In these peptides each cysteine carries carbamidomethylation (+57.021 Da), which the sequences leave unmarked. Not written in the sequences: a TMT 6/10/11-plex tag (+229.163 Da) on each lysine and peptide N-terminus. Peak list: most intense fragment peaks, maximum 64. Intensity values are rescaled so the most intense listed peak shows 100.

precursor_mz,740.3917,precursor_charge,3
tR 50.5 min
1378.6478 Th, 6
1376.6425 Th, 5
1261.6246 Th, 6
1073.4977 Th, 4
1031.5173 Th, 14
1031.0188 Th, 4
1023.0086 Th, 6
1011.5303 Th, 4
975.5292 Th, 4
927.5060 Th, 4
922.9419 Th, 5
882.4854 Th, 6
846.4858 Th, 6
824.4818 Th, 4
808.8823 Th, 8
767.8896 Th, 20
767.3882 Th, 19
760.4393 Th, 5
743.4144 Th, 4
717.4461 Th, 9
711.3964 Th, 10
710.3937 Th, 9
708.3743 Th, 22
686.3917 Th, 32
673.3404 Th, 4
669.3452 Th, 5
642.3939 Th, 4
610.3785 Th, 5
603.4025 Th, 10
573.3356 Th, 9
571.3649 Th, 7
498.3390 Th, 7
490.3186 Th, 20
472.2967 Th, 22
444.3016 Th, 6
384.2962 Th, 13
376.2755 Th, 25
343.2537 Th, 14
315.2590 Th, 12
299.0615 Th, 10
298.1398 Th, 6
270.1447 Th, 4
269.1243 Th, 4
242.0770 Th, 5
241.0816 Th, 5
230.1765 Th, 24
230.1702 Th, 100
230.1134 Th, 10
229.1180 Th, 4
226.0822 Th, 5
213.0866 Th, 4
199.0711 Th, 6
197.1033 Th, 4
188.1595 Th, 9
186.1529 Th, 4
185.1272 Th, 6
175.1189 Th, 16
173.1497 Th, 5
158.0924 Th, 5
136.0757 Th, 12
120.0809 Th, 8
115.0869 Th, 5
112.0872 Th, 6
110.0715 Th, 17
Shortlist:
1) LEVN(deam)GRESEEENLNK	99%
Molecular formula: C87[13C]8H157N23[15N]2O35; Precursor mass error: +2.2 ppm; Bonds covered: 11 of 14; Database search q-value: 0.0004; Taxon: Homo sapiens; Observed mass: 2218.153 Da
Explained peaks: 376.2755 is y1, 490.3186 is y2, 603.4025 is y3, 717.4461 is y4, 846.4858 is y5, 975.5292 is y6, 767.3882 is y11++, 343.2537 is b1, 472.2967 is b2, 571.3649 is b3, 686.3917 is b4, 743.4144 is b5, 808.8823 is b12++, 882.4854 is b6-NH3, 1011.5303 is b7-NH3, 315.2590 is a1, 444.3016 is a2, 112.0872 is imm(R-NH3), 230.1702 is whole tag, 767.8896 is y11++ M+1

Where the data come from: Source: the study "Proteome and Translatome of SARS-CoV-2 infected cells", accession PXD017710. The biological source of the sample is Homo sapiens. Experimental condition: run type: fraction series; material: cells; fraction: 1. Enzyme: trypsin. Instrument: Q Exactive HF (fragmentation by HCD).